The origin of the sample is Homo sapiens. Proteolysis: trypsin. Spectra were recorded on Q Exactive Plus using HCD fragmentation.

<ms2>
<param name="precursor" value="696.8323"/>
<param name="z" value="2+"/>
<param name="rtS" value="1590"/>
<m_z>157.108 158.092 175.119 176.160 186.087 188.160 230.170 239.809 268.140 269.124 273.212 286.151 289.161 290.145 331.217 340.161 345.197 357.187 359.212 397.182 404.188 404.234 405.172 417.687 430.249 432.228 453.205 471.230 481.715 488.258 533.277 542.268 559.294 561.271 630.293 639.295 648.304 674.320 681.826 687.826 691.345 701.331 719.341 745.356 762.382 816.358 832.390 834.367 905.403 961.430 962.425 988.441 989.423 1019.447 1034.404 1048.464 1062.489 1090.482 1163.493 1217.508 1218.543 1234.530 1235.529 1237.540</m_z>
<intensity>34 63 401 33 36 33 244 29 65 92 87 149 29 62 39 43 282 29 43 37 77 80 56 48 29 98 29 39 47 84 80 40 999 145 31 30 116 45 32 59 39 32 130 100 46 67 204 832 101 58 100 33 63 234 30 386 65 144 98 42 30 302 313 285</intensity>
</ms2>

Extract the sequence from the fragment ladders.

The precursor at m/z 696.8323, charge 2+, has a neutral mass of 1391.650 Da.

The y-ion series, read from the C-terminus, with a start of 19.018 (water plus a proton):
y1 175.119: +156.101 = R
y(n) 488.258: +313.139 = residues left unassigned
y(n) 559.294: +71.036 = A
y(n) 674.320: +115.026 = D
y(n) 745.356: +71.036 = A
y(n) 832.390: +87.034 = S
y(n) 961.430: +129.040 = E
y(n) 1048.464: +87.034 = S
Difference between MH+ and the last y ion: 344.19 = D with the terminal +229.16

Starting from a proton (1.007), the b series reads from the N-terminus:
b1 345.197: +344.190 = D with the terminal +229.16
b2 432.228: +87.031 = S
b3 561.271: +129.043 = E
b4 648.304: +87.033 = S
b5 719.341: +71.037 = A
b6 834.367: +115.026 = D
b7 905.403: +71.036 = A
b8 962.425: +57.022 = G
b9 1019.447: +57.022 = G
b10 1090.482: +71.035 = A
b11 1218.543: +128.061 = Q
(MH+ - H2O) less the final b ion: 156.10 = R

The sequence assigned to this spectrum is [TMT6plex]-DSESADAGGAQR, and its computed mass is 1391.648 Da.

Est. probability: 0.99
Annotated peaks: y1-H2O at 157.108, y1-NH3 at 158.092, y1 at 175.119, int(AGG) at 186.087, intact tag at 230.170, y2-NH3 at 286.151, b1 at 345.197, y3-NH3 at 357.187, a2 at 404.234, b2 at 432.228, y5-NH3 at 471.230, y5 at 488.258, a3 at 533.277, y6-NH3 at 542.268, y6 at 559.294, b3 at 561.271, b4-H2O at 630.293, b4 at 648.304, y7 at 674.320, p-H2O(2+) at 687.826, a5 at 691.345, b5-H2O at 701.331, b5 at 719.341, y8 at 745.356, b6-H2O at 816.358, y9 at 832.390, b6 at 834.367, b7 at 905.403, y10 at 961.430, b8 at 962.425, b9 at 1019.447, y11 at 1048.464, a10 at 1062.489, b10 at 1090.482, b11 at 1218.543